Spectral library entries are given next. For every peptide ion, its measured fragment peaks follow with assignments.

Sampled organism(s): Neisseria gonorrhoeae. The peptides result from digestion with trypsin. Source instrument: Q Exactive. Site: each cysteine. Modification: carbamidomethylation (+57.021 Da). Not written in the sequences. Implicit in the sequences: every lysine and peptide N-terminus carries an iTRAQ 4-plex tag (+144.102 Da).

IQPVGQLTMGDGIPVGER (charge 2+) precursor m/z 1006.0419
m=145.109;h=167 whole tag
m=169.133;h=73 int PV-CO
m=175.119;h=83 y1
m=197.128;h=40 int PV
m=227.214;h=183
m=230.198;h=90 a1
m=231.215;h=174
m=233.221;h=270
m=254.150;h=34 int PVG
m=258.193;h=144 b1
m=325.187;h=22 int QPV
m=344.156;h=35 y3-NH3
m=358.257;h=38 a2
m=361.182;h=51 y3
m=382.208;h=68 int QPVG
m=383.190;h=34 int DGIP
m=386.252;h=248 b2
m=400.219;h=19 int GQLT
m=483.305;h=20 b3
m=493.240;h=35
m=495.295;h=26 int PVGQL
m=497.271;h=43
m=540.278;h=150 y5-NH3
m=554.378;h=39 a4
m=557.304;h=319 y5
m=582.373;h=91 b4
m=639.394;h=43 b5
m=656.422;h=22
m=709.386;h=20
m=727.408;h=844 y7
m=767.455;h=79 b6
m=767.829;h=19
m=831.859;h=19
m=842.433;h=37 y8
m=880.539;h=45 b7
m=899.455;h=162 y9
m=963.572;h=21 b8-H2O
m=1030.498;h=144 y10
m=1041.528;h=28
m=1060.517;h=19
m=1069.533;h=30
m=1131.546;h=259 y11
m=1244.630;h=179 y12
m=1284.669;h=37 b11
m=1341.698;h=30 b12
m=1355.661;h=38 y13-NH3
m=1372.685;h=43 y13
m=1429.710;h=408 y14
m=1454.776;h=33 b13
m=1528.780;h=100 y15
m=1607.822;h=74 y16-H2O
m=1609.812;h=37
m=1625.834;h=1000 y16
m=1627.827;h=169
m=1735.886;h=151 y17-H2O
m=1736.866;h=152 y17-NH3
m=1738.855;h=26
m=1753.899;h=62 y17
m=1754.891;h=73 y17 isotope
m=1866.976;h=143
m=1867.946;h=31
m=1993.048;h=90
m=2010.087;h=37
m=2011.077;h=333 prec
Confidence: 0.99

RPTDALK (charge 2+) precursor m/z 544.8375
m=110.071;h=10
m=138.066;h=17
m=145.109;h=14 whole tag
m=198.107;h=158
m=201.114;h=52
m=229.208;h=107
m=231.215;h=130
m=233.221;h=152
m=267.156;h=14
m=284.184;h=37
m=291.215;h=150 y1
m=300.885;h=101
m=301.141;h=40
m=301.211;h=14 b1
m=311.216;h=11
m=314.134;h=16
m=322.867;h=18
m=362.860;h=17
m=385.174;h=19
m=399.214;h=63
m=404.299;h=33 y2
m=411.842;h=15
m=428.855;h=12
m=429.806;h=39
m=430.854;h=21
m=448.819;h=20
m=458.805;h=15
m=470.259;h=11
m=475.336;h=112 y3
m=479.789;h=26
m=480.785;h=12
m=498.794;h=66
m=507.777;h=15
m=509.754;h=51
m=527.761;h=271
m=542.356;h=14
m=555.125;h=11
m=590.358;h=15 y4
m=592.310;h=13
m=597.312;h=44 b4-NH3
m=614.336;h=146 b4
m=685.374;h=13 b5
m=688.814;h=14
m=741.208;h=19
m=742.352;h=27
m=742.501;h=96
m=742.612;h=21
m=743.727;h=24
m=770.465;h=19
m=788.464;h=246 y6
m=816.470;h=95
m=927.536;h=77
m=944.567;h=277
m=1071.643;h=77
m=1088.669;h=1000 prec
Confidence: 0.99

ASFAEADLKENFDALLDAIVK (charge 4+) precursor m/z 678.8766
m=120.081;h=34 immonium F
m=136.076;h=28
m=145.109;h=58 whole tag
m=157.134;h=24
m=163.119;h=23
m=188.152;h=27 a1
m=216.147;h=42 b1
m=227.214;h=105
m=229.118;h=35 int DL
m=231.215;h=105
m=233.221;h=119
m=291.215;h=337 y1
m=300.155;h=49 int ADL
m=301.199;h=30
m=303.178;h=31 b2
m=388.275;h=21
m=390.283;h=436 y2
m=404.297;h=34
m=422.253;h=56 a3
m=432.237;h=21 b3-H2O
m=450.247;h=101 b3
m=455.358;h=23
m=501.311;h=29
m=503.368;h=148 y3
m=521.284;h=118 b4
m=574.405;h=133 y4
m=634.354;h=37
m=650.326;h=149 b5
m=689.431;h=212 y5
m=721.363;h=52 b6
m=743.446;h=60
m=778.384;h=57
m=802.518;h=65 y6
m=815.431;h=23
m=836.390;h=173 b7
m=863.433;h=25
m=885.455;h=31
m=891.464;h=77
m=898.955;h=36
m=901.467;h=19
m=949.472;h=24 b8
m=962.512;h=37
m=1006.505;h=47
m=1077.541;h=81
m=1193.682;h=28 a9
m=1206.584;h=41
m=1221.674;h=135 b9
m=1277.611;h=61
m=1350.712;h=104 b10
m=1446.742;h=23 b11-H2O
m=1464.755;h=196 b11
m=1511.712;h=34
m=1582.758;h=64
m=1583.828;h=66 a12
m=1611.823;h=91 b12
m=1708.828;h=82 b13-H2O
m=1724.854;h=45
m=1726.853;h=1000 b13
m=1779.875;h=39 b14-H2O
m=1797.891;h=701 b14
m=1864.957;h=22
m=1882.980;h=28 a15
m=1910.979;h=121 b15
m=2139.074;h=40 b17
Confidence: 0.99

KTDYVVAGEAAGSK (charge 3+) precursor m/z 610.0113
m=145.109;h=82 whole tag
m=175.119;h=34
m=187.071;h=34 int GE
m=227.214;h=195
m=231.215;h=230
m=233.222;h=260
m=239.095;h=35
m=258.108;h=58 int AGE
m=259.152;h=55
m=285.009;h=40
m=288.203;h=104
m=291.215;h=278 y1
m=299.061;h=33
m=316.193;h=33
m=316.693;h=43
m=317.158;h=133
m=355.070;h=91
m=378.247;h=118 y2
m=398.227;h=33
m=404.299;h=98
m=417.214;h=37
m=435.269;h=318 y3
m=445.217;h=199
m=506.307;h=256 y4
m=530.307;h=58
m=558.301;h=123
m=577.343;h=183 y5
m=589.381;h=112
m=600.850;h=34
m=629.337;h=79
m=633.381;h=1000 b3
m=660.417;h=149
m=703.387;h=37
m=706.385;h=33 y6
m=731.351;h=50
m=763.407;h=165 y7
m=768.455;h=169 a4
m=773.499;h=40
m=796.445;h=805 b4
m=811.377;h=29
m=814.418;h=67
m=816.436;h=31 y8-H2O
m=828.405;h=130
m=834.444;h=154 y8
m=860.472;h=59
m=865.515;h=40
m=867.516;h=299 a5
m=884.532;h=41
m=895.513;h=750 b5
m=932.457;h=91
m=933.492;h=41
m=959.439;h=36
m=966.597;h=35
m=994.581;h=239 b6
m=1046.658;h=39
m=1065.631;h=99
m=1073.646;h=71
m=1074.634;h=56
m=1122.645;h=65 b8
m=1196.689;h=39
m=1201.676;h=52
m=1217.714;h=684
m=1220.673;h=61
m=1251.687;h=39 b9
Confidence: 0.99

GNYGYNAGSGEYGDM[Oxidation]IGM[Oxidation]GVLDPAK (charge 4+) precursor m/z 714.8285
m=129.102;h=18
m=136.076;h=251 immonium Y
m=141.066;h=18
m=145.108;h=58 whole tag
m=163.119;h=37
m=175.119;h=48
m=184.514;h=16
m=185.092;h=25
m=187.071;h=29 int GE
m=202.131;h=23 b1
m=205.064;h=31 int GM[Oxidation]
m=228.183;h=23
m=229.208;h=125
m=231.215;h=166
m=233.221;h=177
m=262.085;h=20 int GM[Oxidation]G
m=263.069;h=22 int DM[Oxidation]
m=268.634;h=19
m=278.113;h=23 int NY
m=291.214;h=319 y1
m=297.216;h=18
m=311.214;h=16
m=313.187;h=18
m=316.175;h=61 b2
m=320.091;h=42 int GDM[Oxidation]
m=336.118;h=43 int YGD
m=362.252;h=160 y2
m=372.236;h=23
m=395.252;h=27
m=441.293;h=21 y3-H2O
m=451.242;h=89 a3
m=457.299;h=31
m=459.304;h=1000 y3
m=479.238;h=123 b3
m=483.155;h=28 int YGDM[Oxidation]
m=506.331;h=16
m=508.337;h=69
m=536.259;h=362 b4
m=554.256;h=66
m=574.334;h=96 y4
m=589.258;h=20
m=621.419;h=55
m=669.291;h=19
m=671.325;h=144 a5
m=687.414;h=111 y5
m=699.320;h=231 b5
m=720.480;h=51
m=738.015;h=16
m=766.333;h=187
m=785.373;h=14 a6
m=813.363;h=378 b6
m=843.500;h=53 y7
m=877.369;h=14
m=884.404;h=196 b7
m=894.398;h=25
m=941.418;h=79 b8
m=970.542;h=13
m=981.431;h=32
m=983.567;h=37 y9-CH4SO
m=1028.466;h=14 b9
m=1047.563;h=35 y9
m=1078.476;h=110
m=1214.522;h=69 b11
m=2080.136;h=32
Confidence: 0.99

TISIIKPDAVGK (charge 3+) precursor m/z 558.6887
m=145.109;h=289 whole tag
m=173.128;h=45
m=187.144;h=99
m=213.087;h=42 int PD
m=215.139;h=61
m=218.162;h=243 a1
m=228.148;h=35
m=228.183;h=124
m=229.208;h=495
m=231.215;h=564
m=233.221;h=722
m=246.157;h=227 b1
m=284.124;h=79 int PDA
m=284.160;h=77
m=291.215;h=258 y1
m=301.199;h=241
m=302.171;h=57
m=348.236;h=495 y2
m=355.197;h=37
m=359.241;h=88 b2
m=369.270;h=47
m=386.290;h=38 int IK
m=397.245;h=63
m=401.239;h=42
m=404.298;h=75
m=414.282;h=76
m=428.262;h=218 b3-H2O
m=443.274;h=38
m=446.272;h=171 b3
m=447.308;h=168 y3
m=485.283;h=49 int KPD
m=518.342;h=548 y4
m=541.347;h=189 b4-H2O
m=586.405;h=120 int SIIK
m=598.369;h=47 int IKPD
m=613.380;h=56
m=633.368;h=123 y5
m=672.441;h=41 b5
m=699.489;h=70
m=712.414;h=64 y6-H2O
m=730.420;h=1000 y6
m=742.765;h=44
m=798.485;h=53
m=800.535;h=178
m=858.530;h=130
m=916.644;h=86 a6
m=944.638;h=317 b6
m=971.631;h=117
m=1002.622;h=331 y7
m=1012.605;h=44
m=1115.697;h=36 y8
m=1156.717;h=268 b8
m=1171.719;h=75
m=1228.789;h=78 y9
m=1284.806;h=38
m=1315.822;h=319 y10
m=1385.853;h=88
m=1428.895;h=151 y11
m=1511.941;h=36
m=1527.943;h=36
m=1529.948;h=502
m=1656.044;h=39
m=1673.049;h=623
m=1675.052;h=313
Confidence: 0.99